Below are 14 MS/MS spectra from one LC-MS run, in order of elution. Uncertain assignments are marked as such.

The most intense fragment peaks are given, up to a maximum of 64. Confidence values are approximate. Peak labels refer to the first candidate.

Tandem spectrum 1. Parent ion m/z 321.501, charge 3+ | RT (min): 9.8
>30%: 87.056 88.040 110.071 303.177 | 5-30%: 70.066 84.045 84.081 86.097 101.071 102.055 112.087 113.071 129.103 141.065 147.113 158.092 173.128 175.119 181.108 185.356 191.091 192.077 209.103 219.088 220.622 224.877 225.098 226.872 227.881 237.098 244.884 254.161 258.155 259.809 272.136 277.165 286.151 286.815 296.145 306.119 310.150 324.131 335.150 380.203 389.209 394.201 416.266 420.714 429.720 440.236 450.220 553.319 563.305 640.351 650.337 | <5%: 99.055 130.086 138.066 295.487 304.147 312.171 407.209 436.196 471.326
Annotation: 175.119 = y1 +R, 303.177 = y2 +Q, 440.236 = y3 +H, 220.622 = y3^2+, 553.319 = y4 +I, 277.165 = y4^2+, 640.351 = y5 +S, 389.209 = y6^2+ +H, 259.809 = y6^3+, 286.151 = y2-NH3, 380.203 = y6-H2O^2+, 306.119 = b3-NH3, 87.056 = a1, 158.092 = a2, 181.108 = AH-CO internal, 209.103 = AH internal, 225.098 = HS internal, 84.045 = immonium Q-NH3, 86.097 = immonium L/I, 101.071 = immonium Q, 110.071 = immonium H, 112.087 = immonium R-NH3
Call: NAHSIHQR
Probability correct: 99%
Other candidates: n/a

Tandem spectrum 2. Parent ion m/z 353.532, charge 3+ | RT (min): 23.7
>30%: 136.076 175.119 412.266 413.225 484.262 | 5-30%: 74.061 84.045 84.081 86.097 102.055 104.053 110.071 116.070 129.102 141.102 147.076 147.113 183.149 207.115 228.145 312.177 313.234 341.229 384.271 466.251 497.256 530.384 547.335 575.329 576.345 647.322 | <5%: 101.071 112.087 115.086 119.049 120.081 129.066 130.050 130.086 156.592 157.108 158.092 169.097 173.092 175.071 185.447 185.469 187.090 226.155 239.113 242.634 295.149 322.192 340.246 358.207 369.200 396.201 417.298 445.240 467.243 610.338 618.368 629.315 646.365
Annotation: 175.119 = y1 +R, 312.177 = y2 +H, 156.592 = y2^2+, 413.225 = y3 +T, 207.115 = y3^2+, 484.262 = y4 +A, 242.634 = y4^2+, 647.322 = y5 +Y, 228.145 = b2 +RA, 341.229 = b3 +I, 412.266 = b4 +A, 575.329 = b5 +Y, 646.365 = b6 +A, 157.108 = y1-H2O, 158.092 = y1-NH3, 295.149 = y2-NH3, 396.201 = y3-NH3, 466.251 = y4-H2O, 629.315 = y5-H2O, 313.234 = a3, 384.271 = a4, 547.335 = a5, 618.368 = a6, 173.092 = AT internal, 239.113 = TH internal, 74.061 = immonium T, 86.097 = immonium L/I, 110.071 = immonium H, 112.087 = immonium R-NH3, 136.076 = immonium Y
Call: RAIAYATHR
Probability correct: 99%
Other candidates: n/a

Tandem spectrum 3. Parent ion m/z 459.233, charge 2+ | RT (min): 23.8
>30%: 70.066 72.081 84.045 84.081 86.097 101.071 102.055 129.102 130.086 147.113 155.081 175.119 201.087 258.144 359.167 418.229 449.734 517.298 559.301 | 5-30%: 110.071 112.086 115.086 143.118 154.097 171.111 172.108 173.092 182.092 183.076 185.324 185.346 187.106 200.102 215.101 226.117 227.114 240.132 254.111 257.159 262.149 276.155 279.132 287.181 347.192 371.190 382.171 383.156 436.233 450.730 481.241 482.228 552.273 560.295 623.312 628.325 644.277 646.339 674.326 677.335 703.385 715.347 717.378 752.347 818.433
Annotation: 147.113 = y1 +K, 276.155 = y2 +E, 347.192 = y3 +A, 418.229 = y4 +A, 517.298 = y5 +V, 646.339 = y6 +E, 717.378 = y7 +A, 200.102 = b2 +QA, 129.102 = y1-H2O, 130.086 = y1-NH3, 258.144 = y2-H2O, 628.325 = y6-H2O, 182.092 = b2-H2O, 183.076 = b2-NH3, 254.111 = b3-NH3, 382.171 = b4-H2O, 383.156 = b4-NH3, 481.241 = b5-H2O, 482.228 = b5-NH3, 552.273 = b6-H2O, 623.312 = b7-H2O, 101.071 = a1, 172.108 = a2, 449.734 = prec-H2O^2+, 143.118 = VA-CO internal, 171.111 = VA internal, 173.092 = AE-CO internal, 201.087 = AE internal, 371.190 = AAEV internal, 72.081 = immonium V, 84.045 = immonium E-H2O, 84.081 = immonium K-NH3, 102.055 = immonium E
Call: QAAEVAAEK via the M+1 peak
Probability correct: 65%
Other candidates: Q[Deamidated]AAEVAAEK 25%

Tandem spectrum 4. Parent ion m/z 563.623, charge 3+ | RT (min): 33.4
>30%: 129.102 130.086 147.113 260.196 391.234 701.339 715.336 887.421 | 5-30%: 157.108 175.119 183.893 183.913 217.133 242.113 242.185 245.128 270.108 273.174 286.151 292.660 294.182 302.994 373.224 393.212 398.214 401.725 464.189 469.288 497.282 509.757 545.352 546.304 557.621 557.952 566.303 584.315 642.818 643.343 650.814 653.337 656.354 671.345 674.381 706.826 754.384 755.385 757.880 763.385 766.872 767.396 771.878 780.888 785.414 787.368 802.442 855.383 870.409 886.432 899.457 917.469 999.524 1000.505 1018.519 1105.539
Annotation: 147.113 = y1 +K, 260.196 = y2 +L, 273.174 = y4^2+ +RE, 674.381 = y5 +E, 802.442 = y6 +Q, 401.725 = y6^2+, 917.469 = y7 +D, 1018.519 = y8 +T, 509.757 = y8^2+, 1105.539 = y9 +S, 766.872 = y14^2+, 398.214 = b4, 497.282 = b5 +V, 584.315 = b6 +S, 292.660 = b6^2+, 671.345 = b7 +S, 887.421 = b9 +TD, 650.814 = b12^2+ +QER, 715.336 = b13^2+ +E, 771.878 = b14^2+ +L, 129.102 = y1-H2O, 130.086 = y1-NH3, 242.185 = y2-H2O, 785.414 = y6-NH3, 393.212 = y6-NH3^2+, 899.457 = y7-H2O, 1000.505 = y8-H2O, 757.880 = y14-H2O^2+, 566.303 = b6-H2O, 653.337 = b7-H2O, 754.384 = b8-H2O, 706.826 = b13-NH3^2+, 469.288 = a5, 557.621 = prec-H2O^3+, 557.952 = prec-NH3^3+, 242.113 = PGS internal, 286.151 = ER internal
Call: RPGSVSSTDQERELK
Probability correct: 99%
Other candidates: n/a

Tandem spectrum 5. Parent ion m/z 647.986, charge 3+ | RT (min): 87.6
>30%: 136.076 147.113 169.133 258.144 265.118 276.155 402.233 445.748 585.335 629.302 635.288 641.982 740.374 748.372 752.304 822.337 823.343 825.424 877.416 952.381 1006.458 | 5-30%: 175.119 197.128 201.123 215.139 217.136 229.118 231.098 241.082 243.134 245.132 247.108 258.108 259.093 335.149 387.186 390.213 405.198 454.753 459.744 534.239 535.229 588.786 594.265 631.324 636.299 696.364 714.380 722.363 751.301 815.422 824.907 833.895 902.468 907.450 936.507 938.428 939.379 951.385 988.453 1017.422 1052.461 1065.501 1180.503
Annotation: 147.113 = y1 +K, 276.155 = y2 +E, 405.198 = y3 +E, 534.239 = y4 +E, 635.288 = y5 +T, 748.372 = y6 +L, 877.416 = y7 +E, 1006.458 = y8 +E, 825.424 = y13^2+, 740.374 = b5, 833.895 = b13^2+, 258.144 = y2-H2O, 387.186 = y3-H2O, 988.453 = y8-H2O, 594.265 = b4-H2O, 722.363 = b5-H2O, 459.744 = b7-H2O^2+, 588.786 = b9-H2O^2+, 265.118 = a2, 641.982 = prec-H2O^3+, 169.133 = PV-CO internal, 197.128 = PV internal, 201.123 = VE-CO internal, 215.139 = LT internal, 229.118 = VE internal, 231.098 = TE internal, 241.082 = EE-H2O internal, 243.134 = EL internal, 259.093 = EE internal, 136.076 = immonium Y
Call: EYYRKPVEELTEEEK
Probability correct: 99%
Other candidates: n/a

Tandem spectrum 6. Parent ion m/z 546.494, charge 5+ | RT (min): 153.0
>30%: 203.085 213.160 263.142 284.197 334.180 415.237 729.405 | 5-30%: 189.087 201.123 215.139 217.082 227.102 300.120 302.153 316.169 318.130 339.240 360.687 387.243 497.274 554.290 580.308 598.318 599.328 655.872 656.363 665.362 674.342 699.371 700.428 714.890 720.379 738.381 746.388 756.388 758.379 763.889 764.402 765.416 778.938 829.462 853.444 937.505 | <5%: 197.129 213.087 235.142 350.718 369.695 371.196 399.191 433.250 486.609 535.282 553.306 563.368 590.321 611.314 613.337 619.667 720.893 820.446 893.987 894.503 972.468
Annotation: 563.368 = y4, 700.428 = y5 +H, 350.718 = y5^2+, 599.328 = y9^2+, 655.872 = y10^2+ +L, 729.405 = y11^2+ +F, 486.609 = y11^3+, 778.938 = y12^2+ +V, 829.462 = y13^2+ +T, 553.306 = y13^3+, 893.987 = y14^2+ +E, 937.505 = y15^2+ +S, 497.274 = b5, 598.318 = b6 +T, 699.371 = b7 +T, 756.388 = b8 +G, 433.250 = y3-NH3, 590.321 = y9-H2O^2+, 720.893 = y11-NH3^2+, 580.308 = b6-H2O, 738.381 = b8-H2O, 369.695 = b8-H2O^2+, 300.120 = SET-H2O internal, 318.130 = SET internal
Call: N[Deamidated]GKPVTTGVSETVFLPREDHLFRK
Probability correct: 99%
Other candidates: n/a

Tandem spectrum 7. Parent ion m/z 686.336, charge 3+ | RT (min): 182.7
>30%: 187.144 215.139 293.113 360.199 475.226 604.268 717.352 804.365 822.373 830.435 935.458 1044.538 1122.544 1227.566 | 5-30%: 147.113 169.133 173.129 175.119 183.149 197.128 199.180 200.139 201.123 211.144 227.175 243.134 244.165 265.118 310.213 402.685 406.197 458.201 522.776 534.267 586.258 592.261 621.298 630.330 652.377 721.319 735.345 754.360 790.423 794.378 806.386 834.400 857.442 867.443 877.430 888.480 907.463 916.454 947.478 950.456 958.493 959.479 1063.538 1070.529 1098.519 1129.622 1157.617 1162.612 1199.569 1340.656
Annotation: 175.119 = y1 +R, 360.199 = y3 +GQ, 475.226 = y4 +N[Deamidated], 604.268 = y5 +E, 717.352 = y6 +L, 830.435 = y7 +L, 959.479 = y8 +E, 1122.544 = y9 +Y, 534.267 = b4, 621.298 = b5 +S, 735.345 = b6 +N, 822.373 = b7 +S, 935.458 = b8 +I, 1098.519 = b9 +Y, 1227.566 = b10 +E, 1340.656 = b11 +L, 458.201 = y4-NH3, 586.258 = y5-H2O, 804.365 = b7-H2O, 402.685 = b7-H2O^2+, 794.378 = a7, 907.463 = a8, 1070.529 = a9, 1199.569 = a10, 173.129 = SI-CO internal, 199.180 = LL-CO internal, 201.123 = SI internal, 215.139 = EL-CO internal, 227.175 = LL internal, 243.134 = EL internal, 265.118 = YE-CO internal, 293.113 = YE internal, 406.197 = IYE internal
Call: DRVYSNSIYELLEN[Deamidated]GQR
Probability correct: 98%
Other candidates: n/a

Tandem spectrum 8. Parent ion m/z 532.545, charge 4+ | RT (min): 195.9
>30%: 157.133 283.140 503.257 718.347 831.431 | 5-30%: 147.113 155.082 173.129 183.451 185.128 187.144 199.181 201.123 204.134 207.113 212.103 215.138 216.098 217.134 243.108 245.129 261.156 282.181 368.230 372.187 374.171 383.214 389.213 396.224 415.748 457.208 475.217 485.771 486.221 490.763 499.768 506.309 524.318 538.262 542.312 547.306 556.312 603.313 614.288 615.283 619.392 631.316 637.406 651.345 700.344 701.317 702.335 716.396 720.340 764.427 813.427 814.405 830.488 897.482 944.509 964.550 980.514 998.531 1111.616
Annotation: 147.113 = y1 +K, 204.134 = y2 +G, 261.156 = y3 +G, 389.213 = y4 +Q, 503.257 = y5 +N, 631.316 = y6 +Q, 718.347 = y7 +S, 831.431 = y8 +L, 944.509 = y9 +L, 185.128 = b2 +AL, 282.181 = b3 +P, 372.187 = y4-NH3, 614.288 = y6-NH3, 701.317 = y7-NH3, 813.427 = y8-H2O, 814.405 = y8-NH3, 157.133 = a2, 155.082 = PG internal, 173.129 = LS-CO internal, 187.144 = TL-CO internal, 201.123 = LS internal, 215.138 = TL internal, 216.098 = SQ internal, 217.134 = PF-CO internal, 243.108 = QN internal, 245.129 = PF internal, 283.140 = PGQ internal, 374.171 = PFE internal, 396.224 = LPGQ internal, 475.217 = PFET internal, 524.318 = PGQLK internal
Call: ALPGQLKPFETLLSQNQGGK via the M+1 peak
Probability correct: 90%
Other candidates: n/a

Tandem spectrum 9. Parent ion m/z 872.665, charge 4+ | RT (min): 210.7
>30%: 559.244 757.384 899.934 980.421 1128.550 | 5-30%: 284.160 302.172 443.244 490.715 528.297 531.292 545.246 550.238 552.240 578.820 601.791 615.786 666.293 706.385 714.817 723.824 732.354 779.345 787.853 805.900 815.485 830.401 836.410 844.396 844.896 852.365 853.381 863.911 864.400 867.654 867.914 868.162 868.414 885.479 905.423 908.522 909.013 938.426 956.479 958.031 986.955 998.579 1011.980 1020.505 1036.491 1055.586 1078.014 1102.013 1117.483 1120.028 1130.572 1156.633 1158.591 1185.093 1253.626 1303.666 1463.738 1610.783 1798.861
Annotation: 531.292 = y4, 757.384 = y6 +PE, 885.479 = y7 +K, 443.244 = y7^2+, 998.579 = y8 +L, 1055.586 = y9 +G, 528.297 = y9^2+, 1156.633 = y10 +T, 578.820 = y10^2+, 1463.738 = y12 +C[Carbamidomethyl]F, 1610.783 = y13 +F, 805.900 = y13^2+, 1798.861 = y15 +GM, 899.934 = y15^2+, 956.479 = y16^2+ +I, 1020.505 = y17^2+ +Q, 1078.014 = y18^2+ +D, 1128.550 = y19^2+ +T, 1185.093 = y20^2+ +I, 1253.626 = y21^2+ +H, 1011.980 = y17-NH3^2+, 1120.028 = y19-NH3^2+, 868.162 = prec-H2O^4+, 868.414 = prec-NH3^4+
Call: [Acetyl]-EGSTHNWQHITDQIGMFC[Carbamidomethyl]FTGLKPEQVER
Probability correct: 90%
Other candidates: n/a

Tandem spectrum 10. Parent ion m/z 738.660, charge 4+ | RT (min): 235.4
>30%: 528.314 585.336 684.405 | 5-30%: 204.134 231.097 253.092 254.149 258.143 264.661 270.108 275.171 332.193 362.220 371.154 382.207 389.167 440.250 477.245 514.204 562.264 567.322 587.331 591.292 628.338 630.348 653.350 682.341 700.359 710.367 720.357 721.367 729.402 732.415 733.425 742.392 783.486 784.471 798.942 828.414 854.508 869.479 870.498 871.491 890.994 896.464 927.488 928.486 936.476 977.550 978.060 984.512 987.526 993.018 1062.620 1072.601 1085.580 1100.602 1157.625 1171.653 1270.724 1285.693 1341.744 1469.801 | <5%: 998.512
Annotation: 204.134 = y2 +GK, 275.171 = y3 +A, 332.193 = y4 +G, 528.314 = y6 +PV, 264.661 = y6^2+, 585.336 = y7 +G, 684.405 = y8 +V, 854.508 = y10 +AV, 977.550 = y20^2+, 1062.620 = y22^2+ +GL, 389.167 = b4, 700.359 = b7 +PTL, 828.414 = b8 +Q, 998.512 = b10 +GL, 936.476 = b18^2+, 993.018 = b19^2+ +L, 258.143 = y3-NH3, 270.108 = b3-H2O, 371.154 = b4-H2O, 682.341 = b7-H2O, 984.512 = b19-NH3^2+, 231.097 = ET internal, 254.149 = VGP internal, 382.207 = PVGAG internal, 440.250 = PTLQ internal, 978.060 = y20^2+ M+1
Call: ASETPTLQGLSFTVRPGELLAVVGPVGAGK
Probability correct: 90%
Other candidates: n/a

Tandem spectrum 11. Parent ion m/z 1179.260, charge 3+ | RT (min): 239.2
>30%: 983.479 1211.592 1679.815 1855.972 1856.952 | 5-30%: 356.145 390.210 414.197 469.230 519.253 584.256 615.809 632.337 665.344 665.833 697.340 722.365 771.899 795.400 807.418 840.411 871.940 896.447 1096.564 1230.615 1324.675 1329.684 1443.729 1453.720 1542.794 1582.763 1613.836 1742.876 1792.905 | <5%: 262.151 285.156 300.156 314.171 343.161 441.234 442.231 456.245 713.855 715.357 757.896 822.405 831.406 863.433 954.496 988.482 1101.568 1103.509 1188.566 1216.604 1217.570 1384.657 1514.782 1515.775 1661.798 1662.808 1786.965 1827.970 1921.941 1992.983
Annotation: 262.151 = y2 +SR, 390.210 = y3 +Q, 519.253 = y4 +E, 632.337 = y5 +I, 795.400 = y6 +Y, 896.447 = y7 +T, 983.479 = y8 +S, 1096.564 = y9 +I, 1211.592 = y10 +D, 1324.675 = y11 +I, 1453.720 = y12 +E, 1582.763 = y13 +E, 1679.815 = y14 +P, 840.411 = y14^2+, 1792.905 = y15 +L, 1921.941 = y16 +E, 1992.983 = y17 +A, 456.245 = b4, 954.496 = b8, 1101.568 = b9 +F, 1230.615 = b10 +E, 615.809 = b10^2+, 1329.684 = b11 +V, 665.344 = b11^2+, 1443.729 = b12 +N, 722.365 = b12^2+, 1542.794 = b13 +V, 771.899 = b13^2+, 1613.836 = b14 +A, 807.418 = b14^2+, 1742.876 = b15 +E, 871.940 = b15^2+, 1855.972 = b16 +L, 1661.798 = y14-H2O, 831.406 = y14-H2O^2+, 988.482 = y17-NH3^2+, 713.855 = b12-NH3^2+, 863.433 = b15-NH3^2+, 1827.970 = a16, 285.156 = NVA internal, 300.156 = VAE internal, 314.171 = AEL internal, 343.161 = LND internal, 356.145 = PEE internal, 414.197 = NVAE internal, 442.231 = LNDV internal, 469.230 = ELPE internal, 584.256 = PEEID internal, 697.340 = PEEIDI internal, 1662.808 = y14-H2O M+1
Call: ILNDVQDRFEVNVAELPEEIDISTYIEQSR via the M+1 peak
Probability correct: 90%
Other candidates: n/a

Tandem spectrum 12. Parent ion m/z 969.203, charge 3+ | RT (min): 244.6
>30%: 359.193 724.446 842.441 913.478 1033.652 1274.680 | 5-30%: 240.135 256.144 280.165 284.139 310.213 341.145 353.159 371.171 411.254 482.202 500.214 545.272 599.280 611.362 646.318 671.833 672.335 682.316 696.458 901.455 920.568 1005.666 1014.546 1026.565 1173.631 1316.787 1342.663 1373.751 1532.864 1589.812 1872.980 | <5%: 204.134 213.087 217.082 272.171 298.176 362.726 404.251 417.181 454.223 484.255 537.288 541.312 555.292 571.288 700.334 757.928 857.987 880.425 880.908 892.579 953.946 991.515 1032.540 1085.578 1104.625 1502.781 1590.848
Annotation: 359.193 = y3 +PDK, 545.272 = y4 +W, 646.318 = y5 +T, 842.441 = y7 +PV, 913.478 = y8 +A, 1026.565 = y9 +L, 1173.631 = y10 +F, 1274.680 = y11 +T, 1373.751 = y12 +V, 1502.781 = y13 +E, 1589.812 = y14 +S, 611.362 = b6, 724.446 = b7 +L, 362.726 = b7^2+, 411.254 = b8^2+ +P, 920.568 = b9 +V, 1033.652 = b10 +L, 1316.787 = b12 +PW, 1532.864 = b14 +SE, 757.928 = b14-H2O^2+, 857.987 = b16-H2O^2+, 892.579 = a9, 213.087 = PD internal, 217.082 = SE internal, 256.144 = PW-CO internal, 280.165 = PVT-H2O internal, 284.139 = PW internal, 298.176 = PVT internal, 310.213 = LPV internal, 353.159 = PWS-H2O internal, 371.171 = PWS internal, 484.255 = LPWS internal, 500.214 = PWSE internal, 599.280 = PWSEV internal, 700.334 = PWSEVT internal
Call: RALAAQLPVLPWSEVTFLAPVTWPDK
Probability correct: 99%
Other candidates: n/a

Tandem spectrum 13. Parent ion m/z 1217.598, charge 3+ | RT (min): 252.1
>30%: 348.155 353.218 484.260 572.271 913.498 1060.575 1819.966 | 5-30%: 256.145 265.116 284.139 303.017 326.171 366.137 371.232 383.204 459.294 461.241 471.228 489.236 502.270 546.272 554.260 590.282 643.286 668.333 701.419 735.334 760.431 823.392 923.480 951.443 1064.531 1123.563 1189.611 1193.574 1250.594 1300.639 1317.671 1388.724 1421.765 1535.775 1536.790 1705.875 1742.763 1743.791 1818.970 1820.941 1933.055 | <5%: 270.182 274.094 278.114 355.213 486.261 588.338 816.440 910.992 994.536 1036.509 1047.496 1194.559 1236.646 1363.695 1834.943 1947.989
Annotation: 459.294 = y4, 588.338 = y5 +E, 701.419 = y6 +L, 816.440 = y7 +D, 913.498 = y8 +P, 1060.575 = y9 +F, 1189.611 = y10 +E, 1317.671 = y11 +Q, 1388.724 = y12 +A, 1535.775 = y13 +F, 1705.875 = y15 +GI, 1834.943 = y16 +E, 1947.989 = y17 +L, 326.171 = b3 +[Gln->pyro-Glu]-QLT, 489.236 = b4 +Y, 590.282 = b5 +T, 1300.639 = y11-NH3, 471.228 = b4-H2O, 572.271 = b5-H2O, 735.334 = b6-H2O, 461.241 = a4, 256.145 = PW-CO internal, 278.114 = YN internal, 284.139 = PW internal, 546.272 = YPWV internal, 1536.790 = y13 M+1
Call: [Gln->pyro-Glu]-QLTYTYPWVYNYQLEGIFAQEFPDLENVVK
Probability correct: 99%
Other candidates: n/a

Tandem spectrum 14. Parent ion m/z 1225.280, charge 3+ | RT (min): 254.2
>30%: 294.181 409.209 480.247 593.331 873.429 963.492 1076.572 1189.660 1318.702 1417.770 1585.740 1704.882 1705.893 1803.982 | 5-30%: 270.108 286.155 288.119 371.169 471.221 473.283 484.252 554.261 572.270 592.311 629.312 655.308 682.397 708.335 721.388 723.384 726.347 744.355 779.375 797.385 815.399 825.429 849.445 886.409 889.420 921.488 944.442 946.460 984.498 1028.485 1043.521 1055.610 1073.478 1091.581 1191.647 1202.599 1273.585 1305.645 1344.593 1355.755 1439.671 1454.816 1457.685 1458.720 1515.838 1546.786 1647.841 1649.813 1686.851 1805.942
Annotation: 294.181 = y2 +FK, 409.209 = y3 +D, 480.247 = y4 +A, 593.331 = y5 +L, 721.388 = y6 +Q, 849.445 = y7 +Q, 963.492 = y8 +N, 1076.572 = y9 +I, 1189.660 = y10 +I, 1318.702 = y11 +E, 1417.770 = y12 +V, 1704.882 = y15 +GTE, 471.221 = b5, 572.270 = b6 +T, 744.355 = b8 +TA, 815.399 = b9 +A, 944.442 = b10 +E, 1073.478 = b11 +E, 1344.593 = b14 +AEA, 1457.685 = b15 +L, 1585.740 = b16 +Q, 946.460 = y8-NH3, 554.261 = b6-H2O, 655.308 = b7-H2O, 726.347 = b8-H2O, 797.385 = b9-H2O, 1439.671 = b15-H2O, 270.108 = DAT-H2O internal, 286.155 = WV internal, 288.119 = DAT internal, 371.169 = NQQ internal, 484.252 = INQQ internal, 1705.893 = y15 M+1
Call: GLNDATTAAEEAEALQWVVGTEVEIINQQLADFK
Probability correct: 99%
Other candidates: n/a

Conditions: This one is from Homo sapiens. Sample details: material: high-grade serous ovarian tumour tissue; clinical group: high-grade serous ovarian cancer. The peptides result from digestion with trypsin. Fragmentation mode: HCD.